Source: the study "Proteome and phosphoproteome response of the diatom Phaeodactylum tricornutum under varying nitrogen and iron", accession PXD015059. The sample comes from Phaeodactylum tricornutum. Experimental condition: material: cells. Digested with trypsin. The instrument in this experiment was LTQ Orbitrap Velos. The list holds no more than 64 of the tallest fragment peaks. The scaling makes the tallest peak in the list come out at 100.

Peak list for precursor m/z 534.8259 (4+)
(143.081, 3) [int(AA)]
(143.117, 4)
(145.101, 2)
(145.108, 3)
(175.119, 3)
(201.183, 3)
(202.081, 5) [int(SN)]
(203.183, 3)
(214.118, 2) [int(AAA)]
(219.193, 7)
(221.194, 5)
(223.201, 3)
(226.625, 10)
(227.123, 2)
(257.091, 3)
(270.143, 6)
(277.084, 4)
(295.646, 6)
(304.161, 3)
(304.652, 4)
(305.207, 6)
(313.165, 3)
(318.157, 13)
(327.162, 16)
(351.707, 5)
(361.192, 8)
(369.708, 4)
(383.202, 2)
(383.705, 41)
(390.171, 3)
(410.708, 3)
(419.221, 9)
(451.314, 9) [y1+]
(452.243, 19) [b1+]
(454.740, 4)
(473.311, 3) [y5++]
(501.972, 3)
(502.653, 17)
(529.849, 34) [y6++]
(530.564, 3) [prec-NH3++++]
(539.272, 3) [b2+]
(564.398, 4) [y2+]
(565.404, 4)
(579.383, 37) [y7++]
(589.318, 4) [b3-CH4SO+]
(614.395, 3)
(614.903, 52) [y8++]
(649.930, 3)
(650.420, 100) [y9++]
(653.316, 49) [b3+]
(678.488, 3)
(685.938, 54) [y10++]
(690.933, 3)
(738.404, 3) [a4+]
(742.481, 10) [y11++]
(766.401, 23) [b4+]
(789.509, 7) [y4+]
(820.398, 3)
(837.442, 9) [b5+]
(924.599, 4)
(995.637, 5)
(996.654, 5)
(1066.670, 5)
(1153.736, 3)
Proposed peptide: [iTRAQ8plex]-M[Oxidation]SNLAAAVIRPQIK[iTRAQ8plex] (99%)
Modifications: an iTRAQ 8-plex tag on the N-terminus, oxidation on M1 and an iTRAQ 8-plex tag on K14
Calculated mass: 2135.2710 Da
Error: +1.6 ppm
Matched intensity: 63%
Protein's organism: Phaeodactylum tricornutum
Neutral mass: 2135.274 Da